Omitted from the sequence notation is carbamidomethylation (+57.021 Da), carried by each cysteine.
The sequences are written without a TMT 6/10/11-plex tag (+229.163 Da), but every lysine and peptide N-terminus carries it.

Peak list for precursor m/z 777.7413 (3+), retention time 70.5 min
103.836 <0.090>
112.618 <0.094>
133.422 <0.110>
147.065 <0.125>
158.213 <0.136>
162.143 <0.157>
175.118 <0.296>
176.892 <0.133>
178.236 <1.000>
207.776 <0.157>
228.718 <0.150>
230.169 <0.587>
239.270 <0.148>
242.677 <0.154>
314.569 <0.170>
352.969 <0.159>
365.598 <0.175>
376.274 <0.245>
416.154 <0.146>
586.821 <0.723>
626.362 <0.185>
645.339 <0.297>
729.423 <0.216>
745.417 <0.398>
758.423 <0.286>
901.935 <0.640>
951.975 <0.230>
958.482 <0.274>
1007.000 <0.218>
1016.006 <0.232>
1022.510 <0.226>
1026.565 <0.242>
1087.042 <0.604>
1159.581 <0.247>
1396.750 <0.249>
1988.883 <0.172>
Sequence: AQSELSGAADEASRAEIQIR
Probability correct: 99%
Elemental formula: C93[13C]4H164N29[15N]O36
Calculated mass: 2330.2029 Da
Bond coverage: 10 of 19
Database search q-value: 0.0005
From protein: ATP synthase F(1) complex subunit delta, mitochondrial (ATP5F1D, A0ABI7ZYB1)
Taxon: Felis catus
Precursor neutral mass: 2330.202 Da
Residues whose order the peaks leave open: S3-E4, S6-D10, E11-R14, A15-E16
Fragment ions: 175.118 y1, 729.423 y6, 586.821 y10++, 951.975 y18++, 1016.006 y19++, 645.339 b4, 758.423 b5, 1159.581 b10, 901.935 b16++, 958.482 b17++, 1022.510 b18++, 1026.565 y9-NH3, 1007.000 y19-H2O++, 230.169 whole tag

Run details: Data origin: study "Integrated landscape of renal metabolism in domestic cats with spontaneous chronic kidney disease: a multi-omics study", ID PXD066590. The biological material was derived from Felis catus. Sample details: material: kidney medulla. Digestion: trypsin. Instrument: Orbitrap Fusion Lumos.